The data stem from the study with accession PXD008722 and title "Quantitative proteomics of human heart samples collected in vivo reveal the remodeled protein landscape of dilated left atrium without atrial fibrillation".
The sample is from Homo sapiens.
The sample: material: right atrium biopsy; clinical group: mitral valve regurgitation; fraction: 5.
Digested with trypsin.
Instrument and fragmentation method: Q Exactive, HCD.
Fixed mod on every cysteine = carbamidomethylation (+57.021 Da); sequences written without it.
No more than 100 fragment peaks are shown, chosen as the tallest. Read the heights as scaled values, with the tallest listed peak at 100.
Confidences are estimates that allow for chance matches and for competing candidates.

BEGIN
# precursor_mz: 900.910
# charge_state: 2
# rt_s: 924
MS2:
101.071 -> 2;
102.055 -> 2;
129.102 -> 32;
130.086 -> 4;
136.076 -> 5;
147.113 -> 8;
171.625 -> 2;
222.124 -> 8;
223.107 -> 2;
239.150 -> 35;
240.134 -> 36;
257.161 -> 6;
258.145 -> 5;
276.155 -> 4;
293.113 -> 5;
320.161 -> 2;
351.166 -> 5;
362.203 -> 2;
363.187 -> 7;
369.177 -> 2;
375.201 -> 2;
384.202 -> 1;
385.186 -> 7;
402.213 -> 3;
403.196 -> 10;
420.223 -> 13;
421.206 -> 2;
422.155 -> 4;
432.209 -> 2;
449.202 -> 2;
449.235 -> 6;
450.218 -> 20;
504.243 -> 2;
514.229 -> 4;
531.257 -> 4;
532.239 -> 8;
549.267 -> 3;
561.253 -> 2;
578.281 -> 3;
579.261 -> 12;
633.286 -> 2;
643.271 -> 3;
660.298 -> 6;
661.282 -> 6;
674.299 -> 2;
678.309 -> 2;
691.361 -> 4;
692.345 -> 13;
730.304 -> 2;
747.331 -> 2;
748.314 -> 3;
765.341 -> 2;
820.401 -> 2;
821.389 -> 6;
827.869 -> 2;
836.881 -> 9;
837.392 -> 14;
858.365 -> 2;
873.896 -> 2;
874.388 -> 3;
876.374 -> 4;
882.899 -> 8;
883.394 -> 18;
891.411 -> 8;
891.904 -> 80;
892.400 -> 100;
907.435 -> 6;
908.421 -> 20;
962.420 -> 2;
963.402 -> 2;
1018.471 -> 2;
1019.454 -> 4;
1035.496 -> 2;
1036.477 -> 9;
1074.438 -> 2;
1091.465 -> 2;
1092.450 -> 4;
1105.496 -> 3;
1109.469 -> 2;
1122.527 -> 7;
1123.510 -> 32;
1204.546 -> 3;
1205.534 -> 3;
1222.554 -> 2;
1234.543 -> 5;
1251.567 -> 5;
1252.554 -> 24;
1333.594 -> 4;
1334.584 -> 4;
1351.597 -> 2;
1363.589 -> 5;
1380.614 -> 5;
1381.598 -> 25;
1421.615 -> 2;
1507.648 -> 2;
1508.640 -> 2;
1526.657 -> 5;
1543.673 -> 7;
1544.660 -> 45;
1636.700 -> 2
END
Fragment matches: 147.113: y1 +K; 276.155: y2 +Q[Deamidated]; 363.187: y3 +S; 450.218: y4 +S; 579.261: y5 +E; 692.345: y6 +L; 821.389: y7 +E; 908.421: y8 +S; 1036.477: y9 +Q; 1123.510: y10 +S; 1252.554: y11 +E; 1381.598: y12 +E; 1544.660: y13 +Y; 836.881: y14(2+) +K; 257.161: b2 +QK; 420.223: b3 +Y; 549.267: b4 +E; 678.309: b5 +E; 765.341: b6 +S; 1109.469: b9 +QSE; 1222.554: b10 +L; 1351.597: b11 +E; 129.102: y1-H2O; 130.086: y1-NH3; 258.145: y2-H2O; 432.209: y4-H2O; 561.253: y5-H2O; 1018.471: y9-H2O; 1019.454: y9-NH3; 1105.496: y10-H2O; 1234.543: y11-H2O; 1363.589: y12-H2O; 1526.657: y13-H2O; 239.150: b2-H2O; 240.134: b2-NH3; 402.213: b3-H2O; 403.196: b3-NH3; 531.257: b4-H2O; 532.239: b4-NH3; 660.298: b5-H2O; 661.282: b5-NH3; 747.331: b6-H2O; 748.314: b6-NH3; 876.374: b7-NH3; 962.420: b8-H2O; 963.402: b8-NH3; 1091.465: b9-H2O; 1092.450: b9-NH3; 1204.546: b10-H2O; 1205.534: b10-NH3; 1333.594: b11-H2O; 1334.584: b11-NH3; 1421.615: b12-NH3; 1507.648: b13-H2O; 1508.640: b13-NH3; 1636.700: b14-H2O; 101.071: a1; 891.904: parent-H2O(2+); 892.400: parent-NH3(2+); 293.113: int. YE; 421.206: int. KYE; 422.155: int. YEE; 102.055: imm(E); 136.076: imm(Y)
Matches:
* QKYEESQSELESSQ[Deamidated]K (prob. 0.99)
Elemental formula: C74H117N19O33
Monoisotopic mass: 1799.8061 Da
Backbone bonds with an ion: 14 of 14
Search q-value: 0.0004